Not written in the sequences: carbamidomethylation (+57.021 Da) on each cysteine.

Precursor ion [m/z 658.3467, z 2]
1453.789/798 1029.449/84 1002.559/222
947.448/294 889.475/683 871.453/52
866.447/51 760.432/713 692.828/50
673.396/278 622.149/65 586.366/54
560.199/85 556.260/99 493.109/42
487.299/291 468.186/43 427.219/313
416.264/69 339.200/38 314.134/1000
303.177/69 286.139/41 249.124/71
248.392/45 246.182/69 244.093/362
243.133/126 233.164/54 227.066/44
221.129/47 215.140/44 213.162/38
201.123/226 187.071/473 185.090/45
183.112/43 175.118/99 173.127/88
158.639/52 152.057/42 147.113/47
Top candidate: [+27.9949]-VGELESSVALQR (highly likely, 90%)
Calculated mass: 1314.6779 Da
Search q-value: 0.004
Protein's organism: Caenorhabditis elegans
Neutral mass: 1314.679 Da
Residues the ladder does not order: V1-G2
Fragment ions:
314.13: b3
760.43: y7
889.48: y8
187.07: int GE
427.22: b4
487.30: y4
673.40: y6
1002.56: y9
243.13: int EL
556.26: b5
175.12: y1
416.26: y3
303.18: y2
586.37: y5
871.45: y8-H2O
185.09: b2
215.14: int EL-CO
286.14: a3

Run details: Species of origin: Caenorhabditis elegans. Enzymatic digestion was performed using trypsin. The instrument used was Q Exactive. Charge deconvolution was applied to those fragments whose charge was readable.